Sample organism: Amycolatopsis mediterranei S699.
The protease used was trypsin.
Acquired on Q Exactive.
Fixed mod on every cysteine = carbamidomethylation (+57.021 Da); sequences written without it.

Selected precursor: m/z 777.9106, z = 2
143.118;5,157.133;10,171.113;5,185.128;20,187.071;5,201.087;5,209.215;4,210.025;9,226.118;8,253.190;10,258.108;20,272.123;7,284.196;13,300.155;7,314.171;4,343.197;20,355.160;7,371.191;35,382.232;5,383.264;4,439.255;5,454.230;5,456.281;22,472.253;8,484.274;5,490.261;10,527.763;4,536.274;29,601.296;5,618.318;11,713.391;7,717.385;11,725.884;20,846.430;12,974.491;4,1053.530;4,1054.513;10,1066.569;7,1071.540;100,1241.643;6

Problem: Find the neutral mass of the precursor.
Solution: It comes to 1553.807 Da, via (m/z − 1.00728) × 2.

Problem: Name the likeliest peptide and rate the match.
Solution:
1. IAEGLPQEVQTNQK	99%

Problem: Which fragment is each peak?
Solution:
y4	490.261
y5	618.318
y6	717.385
y7	846.430
y8	974.491
y9	1071.540
y9²⁺	536.274
y11	1241.643
b2	185.128
b3	314.171
b4	371.191
b5	484.274
y4-H2O	472.253
y5-NH3	601.296
y9-H2O	1053.530
y9-NH3	1054.513
y9-NH3²⁺	527.763
a2	157.133
a4	343.197
a5	456.281
internal GL-CO	143.118
internal GL	171.113
internal EG	187.071
internal AE	201.087
internal PQ	226.118
internal QE	258.108
internal EGL	300.155
internal PQE	355.160
internal PQEV	454.230

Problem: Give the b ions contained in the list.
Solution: b2, b3, b4 and b5.

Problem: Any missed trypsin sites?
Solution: Count: 0.

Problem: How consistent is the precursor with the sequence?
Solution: The m/z calculates to 777.9097, so the error is +1.1 ppm.